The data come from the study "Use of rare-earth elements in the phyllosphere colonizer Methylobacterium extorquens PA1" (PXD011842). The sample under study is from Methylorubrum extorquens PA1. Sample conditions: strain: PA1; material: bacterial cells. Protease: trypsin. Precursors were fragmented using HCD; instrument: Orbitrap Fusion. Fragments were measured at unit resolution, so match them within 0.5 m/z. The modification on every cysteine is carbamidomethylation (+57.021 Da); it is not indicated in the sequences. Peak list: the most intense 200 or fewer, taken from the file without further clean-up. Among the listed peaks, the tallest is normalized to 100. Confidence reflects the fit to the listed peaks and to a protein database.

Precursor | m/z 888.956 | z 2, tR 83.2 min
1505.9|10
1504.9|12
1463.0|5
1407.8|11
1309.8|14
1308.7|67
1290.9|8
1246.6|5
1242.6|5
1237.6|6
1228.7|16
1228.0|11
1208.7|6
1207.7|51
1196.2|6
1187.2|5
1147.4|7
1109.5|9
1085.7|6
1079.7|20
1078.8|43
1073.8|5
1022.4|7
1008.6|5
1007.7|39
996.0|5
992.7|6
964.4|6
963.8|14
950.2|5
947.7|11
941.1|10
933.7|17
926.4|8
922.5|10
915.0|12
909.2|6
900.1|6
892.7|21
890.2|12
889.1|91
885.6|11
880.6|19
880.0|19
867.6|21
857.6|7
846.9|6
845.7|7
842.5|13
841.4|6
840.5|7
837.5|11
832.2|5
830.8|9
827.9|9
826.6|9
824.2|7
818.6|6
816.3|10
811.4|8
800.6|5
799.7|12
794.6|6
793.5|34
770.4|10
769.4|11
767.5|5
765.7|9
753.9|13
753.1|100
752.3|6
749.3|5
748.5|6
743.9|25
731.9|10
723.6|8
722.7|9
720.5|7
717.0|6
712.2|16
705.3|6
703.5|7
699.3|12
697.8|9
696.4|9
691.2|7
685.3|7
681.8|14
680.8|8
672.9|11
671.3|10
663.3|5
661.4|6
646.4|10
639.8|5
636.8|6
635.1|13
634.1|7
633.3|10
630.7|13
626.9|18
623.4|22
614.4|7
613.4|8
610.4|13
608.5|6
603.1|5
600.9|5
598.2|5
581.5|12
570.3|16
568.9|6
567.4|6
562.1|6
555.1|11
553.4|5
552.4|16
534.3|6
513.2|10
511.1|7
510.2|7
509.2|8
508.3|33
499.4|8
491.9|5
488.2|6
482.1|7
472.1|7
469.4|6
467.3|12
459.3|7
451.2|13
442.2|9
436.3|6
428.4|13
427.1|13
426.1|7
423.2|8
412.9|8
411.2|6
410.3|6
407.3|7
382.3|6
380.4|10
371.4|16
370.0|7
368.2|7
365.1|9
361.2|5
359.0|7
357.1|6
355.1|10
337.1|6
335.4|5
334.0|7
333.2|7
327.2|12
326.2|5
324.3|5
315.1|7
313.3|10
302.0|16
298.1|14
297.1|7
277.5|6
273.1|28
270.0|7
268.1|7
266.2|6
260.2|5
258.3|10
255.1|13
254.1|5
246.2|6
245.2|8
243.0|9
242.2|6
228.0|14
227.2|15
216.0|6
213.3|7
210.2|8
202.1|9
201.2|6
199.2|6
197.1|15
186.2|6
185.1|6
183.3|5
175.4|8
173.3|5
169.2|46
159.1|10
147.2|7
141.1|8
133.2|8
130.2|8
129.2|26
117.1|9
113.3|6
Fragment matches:
  147.2 y1
  260.2 y2
  407.3 y3
  508.3 y4
  623.4 y5
  722.7 y6
  793.5 y7
  892.7 y8
  1007.7 y9
  1078.8 y10
  1207.7 y11
  1308.7 y12
  1407.8 y13
  1504.9 y14
  753.1 y14 2+
  273.1 b4
  469.4 b6
  570.3 b7
  699.3 b8
  885.6 b10
  242.2 y2-H2O
  255.1 b4-H2O
  451.2 b6-H2O
  552.4 b7-H2O
  245.2 a4
  671.3 a8
  129.2 b2 or y1-H2O
  880.0 precursor-H2O 2+
  509.2 y4 isotope
  553.4 b7-H2O isotope
  794.6 y7 isotope
  1008.6 y9 isotope
  1079.7 y10 isotope
  1208.7 y11 isotope
  1309.8 y12 isotope
  1505.9 y14 isotope
Best hit: AGGSPVTEADVAVDTFLK
Confidence: very high
Molecular formula: C78H125N19O28
Theoretical neutral mass: 1775.8941 Da
Share of listed intensity explained: 32%
Bond coverage: 14 of 17
Order not fixed by the main ion series: A1-S4